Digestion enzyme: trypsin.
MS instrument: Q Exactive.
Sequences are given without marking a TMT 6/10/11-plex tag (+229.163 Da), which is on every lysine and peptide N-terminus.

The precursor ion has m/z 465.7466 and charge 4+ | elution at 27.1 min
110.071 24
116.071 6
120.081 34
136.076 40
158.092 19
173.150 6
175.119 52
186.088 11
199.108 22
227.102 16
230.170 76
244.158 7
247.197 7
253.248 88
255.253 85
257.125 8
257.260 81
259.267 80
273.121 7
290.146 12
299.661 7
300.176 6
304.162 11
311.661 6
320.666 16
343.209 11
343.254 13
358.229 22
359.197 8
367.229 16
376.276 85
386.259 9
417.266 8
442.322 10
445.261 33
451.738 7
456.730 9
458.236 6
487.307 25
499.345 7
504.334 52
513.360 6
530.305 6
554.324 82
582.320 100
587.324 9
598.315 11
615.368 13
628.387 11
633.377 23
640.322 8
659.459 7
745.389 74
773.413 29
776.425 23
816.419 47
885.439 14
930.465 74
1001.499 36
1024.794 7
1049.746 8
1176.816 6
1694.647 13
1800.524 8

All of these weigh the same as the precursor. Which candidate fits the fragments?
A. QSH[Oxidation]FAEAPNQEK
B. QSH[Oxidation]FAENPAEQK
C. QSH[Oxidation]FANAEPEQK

Result: C, QSH[Oxidation]FANAEPEQK.

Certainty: 85%
Fragment ions:
110.071: imm. H
120.081: imm. F
230.170: cleaved tag
244.158: y2-NH3++
257.125: internal ANA
299.661: b3++
358.229: b1
376.276: y1
417.266: a2
445.261: b2
456.730: b6-H2O++
487.307: y2-NH3
504.334: y2
598.315: b3
615.368: y3-H2O
633.377: y3
745.389: b4
816.419: b5
930.465: b6
1001.499: b7